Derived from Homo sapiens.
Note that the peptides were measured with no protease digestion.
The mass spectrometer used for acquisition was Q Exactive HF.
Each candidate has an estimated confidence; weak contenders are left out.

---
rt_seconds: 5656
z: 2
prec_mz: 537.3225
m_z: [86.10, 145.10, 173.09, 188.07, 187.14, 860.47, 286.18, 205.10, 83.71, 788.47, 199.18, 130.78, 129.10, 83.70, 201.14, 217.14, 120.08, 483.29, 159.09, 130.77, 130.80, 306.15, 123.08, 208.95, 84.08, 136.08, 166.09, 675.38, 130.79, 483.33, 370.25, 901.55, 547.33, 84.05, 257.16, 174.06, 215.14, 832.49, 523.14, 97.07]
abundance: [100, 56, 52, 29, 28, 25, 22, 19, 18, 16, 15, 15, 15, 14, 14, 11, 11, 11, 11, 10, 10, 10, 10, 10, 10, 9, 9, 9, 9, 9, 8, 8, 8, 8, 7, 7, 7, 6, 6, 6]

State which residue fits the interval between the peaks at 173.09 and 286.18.
The observed gap, 113.09, agrees with the residue mass of leucine or isoleucine (L/I), 113.08.

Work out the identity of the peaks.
{"205.10": "y1 +W", "306.15": "y2 +T", "547.33": "y4 +KL", "675.38": "y5 +Q", "788.47": "y6 +L", "901.55": "y7 +L", "173.09": "b2 +TA", "286.18": "b3 +L", "145.10": "a2", "187.14": "int. LT-CO", "215.14": "int. LT", "257.16": "int. QK", "370.25": "int. LQK", "483.33": "int. LLQK", "84.05": "immonium Q-NH3", "84.08": "immonium K-NH3", "86.10": "immonium L/I", "159.09": "immonium W"}

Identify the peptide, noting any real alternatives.
TALLQKLTW
Confidence: secure